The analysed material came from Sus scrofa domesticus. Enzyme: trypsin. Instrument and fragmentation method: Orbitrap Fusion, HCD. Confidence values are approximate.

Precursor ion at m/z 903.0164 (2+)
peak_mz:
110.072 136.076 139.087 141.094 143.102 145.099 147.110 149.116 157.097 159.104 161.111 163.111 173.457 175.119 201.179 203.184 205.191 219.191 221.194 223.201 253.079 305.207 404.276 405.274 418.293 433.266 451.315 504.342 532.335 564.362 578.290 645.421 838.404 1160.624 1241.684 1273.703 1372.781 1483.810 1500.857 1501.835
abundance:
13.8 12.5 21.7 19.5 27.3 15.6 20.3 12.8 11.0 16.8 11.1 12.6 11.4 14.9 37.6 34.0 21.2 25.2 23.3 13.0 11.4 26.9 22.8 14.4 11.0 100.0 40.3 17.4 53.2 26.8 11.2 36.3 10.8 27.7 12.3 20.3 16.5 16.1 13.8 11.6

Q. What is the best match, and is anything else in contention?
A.
- (+304.21)-QVIGTGSFFP(+15.99)K(+304.21) (90%)

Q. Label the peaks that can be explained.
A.
m/z 451.315: y1
m/z 564.362: y2
m/z 1160.624: y8
m/z 1273.703: y9
m/z 1372.781: y10
m/z 433.266: b1
m/z 532.335: b2
m/z 645.421: b3
m/z 1241.684: b9
m/z 405.274: a1
m/z 504.342: a2